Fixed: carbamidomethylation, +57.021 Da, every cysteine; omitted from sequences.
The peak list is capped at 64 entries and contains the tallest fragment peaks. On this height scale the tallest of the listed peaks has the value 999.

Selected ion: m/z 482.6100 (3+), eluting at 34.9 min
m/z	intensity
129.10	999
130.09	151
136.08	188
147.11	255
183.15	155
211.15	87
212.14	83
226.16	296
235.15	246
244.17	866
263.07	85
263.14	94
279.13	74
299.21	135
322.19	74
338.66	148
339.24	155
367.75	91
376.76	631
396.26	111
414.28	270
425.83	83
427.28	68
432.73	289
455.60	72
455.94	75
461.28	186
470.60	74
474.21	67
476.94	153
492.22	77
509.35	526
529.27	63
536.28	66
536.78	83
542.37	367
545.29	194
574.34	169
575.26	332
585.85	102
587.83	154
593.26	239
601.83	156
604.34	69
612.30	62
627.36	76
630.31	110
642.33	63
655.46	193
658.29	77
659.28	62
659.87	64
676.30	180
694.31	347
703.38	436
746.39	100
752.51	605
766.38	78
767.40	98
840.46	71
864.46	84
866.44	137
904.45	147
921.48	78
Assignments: y1 147.11; y2 244.17; y4 414.28; y5 542.37; y6 655.46; y7 752.51; y7++ 376.76; y8++ 427.28; y11++ 585.85; b4 492.22; b5 593.26; b6 694.31; b8 904.45; b10++ 545.29; b11++ 601.83; y1-H2O 129.10; y1-NH3 130.09; y2-H2O 226.16; y3-H2O 339.24; y4-H2O 396.26; b2-CH4SO 212.14; b4-H2O 474.21; b5-CH4SO 529.27; b5-H2O 575.26; b6-CH4SO 630.31; b6-H2O 676.30; b6-H2O++ 338.66; b8-CH4SO 840.46; b10-H2O++ 536.28; parent-NH3+++ 476.94; int PL-CO 183.15; int PL 211.15; int M(ox)D 263.07; int LKG 299.21; int PLKGI 509.35; b10-H2O++ iso1 536.78
Ranking:
#1 KM(ox)DTTTPLKGIPK (0.99)
Modified residues: oxidation on M2 | Chemical formula: C63H112N16O20S | Matched intensity: 72% | Backbone bonds with an ion: 10 of 12 | Species: Homo sapiens | Residues the ladder does not order: K1-M2, D3-T4

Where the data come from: Species sampled: Homo sapiens. enzyme=trypsin. Peptides were fragmented with HCD.